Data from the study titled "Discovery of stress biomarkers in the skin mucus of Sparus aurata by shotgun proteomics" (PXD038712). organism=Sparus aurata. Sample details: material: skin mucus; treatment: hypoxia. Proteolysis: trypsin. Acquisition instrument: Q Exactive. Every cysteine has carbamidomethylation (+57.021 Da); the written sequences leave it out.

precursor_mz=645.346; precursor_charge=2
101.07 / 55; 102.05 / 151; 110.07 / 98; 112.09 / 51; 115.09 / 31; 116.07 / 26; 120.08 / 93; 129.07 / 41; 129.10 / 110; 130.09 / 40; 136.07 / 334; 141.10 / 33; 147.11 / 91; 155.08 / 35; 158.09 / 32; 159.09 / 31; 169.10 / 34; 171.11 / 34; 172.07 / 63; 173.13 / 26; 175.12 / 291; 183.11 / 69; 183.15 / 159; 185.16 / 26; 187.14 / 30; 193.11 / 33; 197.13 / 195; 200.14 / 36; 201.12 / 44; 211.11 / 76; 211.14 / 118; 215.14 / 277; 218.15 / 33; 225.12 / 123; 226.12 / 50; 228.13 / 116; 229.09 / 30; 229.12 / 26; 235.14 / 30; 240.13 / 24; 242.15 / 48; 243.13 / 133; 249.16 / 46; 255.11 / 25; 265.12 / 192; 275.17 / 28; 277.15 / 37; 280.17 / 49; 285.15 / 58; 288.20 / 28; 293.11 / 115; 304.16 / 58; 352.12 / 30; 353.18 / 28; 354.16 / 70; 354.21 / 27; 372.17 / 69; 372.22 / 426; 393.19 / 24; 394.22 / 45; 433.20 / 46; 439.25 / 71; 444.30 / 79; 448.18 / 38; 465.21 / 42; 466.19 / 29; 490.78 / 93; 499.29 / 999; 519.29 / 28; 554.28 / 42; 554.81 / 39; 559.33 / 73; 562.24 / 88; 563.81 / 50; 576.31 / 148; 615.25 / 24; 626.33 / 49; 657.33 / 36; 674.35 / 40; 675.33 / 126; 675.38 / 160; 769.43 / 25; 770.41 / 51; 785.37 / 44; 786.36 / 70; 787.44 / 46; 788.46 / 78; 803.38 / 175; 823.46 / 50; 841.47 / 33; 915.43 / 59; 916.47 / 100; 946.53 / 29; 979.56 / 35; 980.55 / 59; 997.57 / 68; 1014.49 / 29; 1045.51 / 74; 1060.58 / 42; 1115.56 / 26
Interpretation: YEPIIDDLRR [confident, 99%]
PTMs: none | Molecular formula: C57H92N16O18 | Matched intensity: 37% | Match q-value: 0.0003 | Source protein: Keratin 18b (LOC115584132, A0A671XAV3) | Observed mass: 1288.677 Da
Fragment annotation: 175.12 = y1 +R, 444.30 = y3 +LR, 559.33 = y4 +D, 674.35 = y5 +D, 787.44 = y6 +I, 394.22 = y6^2, 997.57 = y8 +PI, 499.29 = y8^2, 563.81 = y9^2 +E, 293.11 = b2 +YE, 1115.56 = b9, 158.09 = y1-17, 657.33 = y5-17, 769.43 = y6-18, 770.41 = y6-17, 979.56 = y8-18, 980.55 = y8-17, 490.78 = y8-17^2, 554.81 = y9-18^2, 265.12 = a2, 439.25 = int(PIID), 554.28 = int(PIIDD), 102.05 = imm E, 112.09 = imm R-17, 136.07 = imm Y
Probably mixed in: ELEIQLEEER (2+), giving 243.13 = b2, 304.16 = y2, 372.17 = b3, 433.20 = y3, 562.24 = y4, 675.33 = y5, 803.38 = y6, 916.47 = y7, 1045.51 = y8